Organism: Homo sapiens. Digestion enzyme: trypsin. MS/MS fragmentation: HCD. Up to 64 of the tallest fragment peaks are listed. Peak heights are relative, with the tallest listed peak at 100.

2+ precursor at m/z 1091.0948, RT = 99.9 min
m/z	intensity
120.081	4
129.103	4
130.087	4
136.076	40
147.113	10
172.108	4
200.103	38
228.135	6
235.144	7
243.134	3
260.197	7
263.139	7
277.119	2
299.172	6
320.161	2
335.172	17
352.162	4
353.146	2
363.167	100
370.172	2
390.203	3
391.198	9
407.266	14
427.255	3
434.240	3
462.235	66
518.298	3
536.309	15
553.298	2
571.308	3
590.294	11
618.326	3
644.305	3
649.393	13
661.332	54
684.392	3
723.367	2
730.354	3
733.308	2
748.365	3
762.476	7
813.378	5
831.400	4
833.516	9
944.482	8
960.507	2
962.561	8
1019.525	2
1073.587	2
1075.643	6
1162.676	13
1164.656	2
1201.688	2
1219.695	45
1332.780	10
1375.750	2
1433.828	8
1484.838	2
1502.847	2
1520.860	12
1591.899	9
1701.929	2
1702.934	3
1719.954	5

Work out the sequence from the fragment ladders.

For precursor m/z 1091.0948 and charge 2+: neutral mass 2180.175 Da.

Beginning at water plus a proton (19.018), read the y ions from the C-terminus:
y1 147.113: +128.095 = K
y2 260.197: +113.084 = L/I
y3 407.266: +147.069 = F
y4 536.309: +129.043 = E
y5 649.393: +113.084 = L/I
y6 762.476: +113.083 = L/I
y7 833.516: +71.040 = A
y8 962.561: +129.045 = E
y9 1075.643: +113.082 = L/I
y10 1162.676: +87.033 = S
y11 1219.695: +57.019 = G
y12 1332.780: +113.085 = L/I
y13 1433.828: +101.048 = T
y14 1520.860: +87.032 = S
y15 1591.899: +71.039 = A
y16 1719.954: +128.055 = Q
Mass difference, last y ion to MH+: 461.23 = unidentified residues

The b series is read from the N-terminus and starts from a proton (1.007):
b2 200.103: +199.096 = tentatively A + Q, order unknown
b3 363.167: +163.064 = Y
b4 462.235: +99.068 = V
b5 590.294: +128.059 = Q
b6 661.332: +71.038 = A
b7 748.365: +87.033 = S
b(n) 1019.525: +271.160 = unidentified residues

Together the steps give [199.096]YVQASTLGSLEALLEFLK, with each open stretch written as its mass. L = Leu or Ile.

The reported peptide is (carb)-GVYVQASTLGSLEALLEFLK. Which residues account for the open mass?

Gap 199.096 -> (carb)-GV (199.096)
Its calculated mass is 2180.173 Da, and the precursor gives 2180.175.

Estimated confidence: confident
Peak labels:
ion	m/z
imm. F	120.081
y1-H2O	129.103
y1-NH3	130.087
imm. Y	136.076
y1	147.113
a2	172.108
b2	200.103
int(VQ)	228.135
int(VY-CO)	235.144
int(LE)	243.134
y2	260.197
int(VY)	263.139
int(EF)	277.119
int(VQA)	299.172
a3	335.172
b3	363.167
int(LEF)	390.203
int(YVQ)	391.198
y3	407.266
int(LEAL)	427.255
a4	434.240
b4	462.235
y4-H2O	518.298
y4	536.309
b5	590.294
b6-NH3	644.305
y5	649.393
b6	661.332
b7-H2O	730.354
b7	748.365
y6	762.476
b8-H2O	831.400
y7	833.516
b9-H2O	944.482
y8	962.561
b10	1019.525
y9	1075.643
y10	1162.676
y11-H2O	1201.688
y11	1219.695
y12	1332.780
y13	1433.828
y14-H2O	1502.847
y14	1520.860
y15	1591.899
y16-NH3	1702.934
y16	1719.954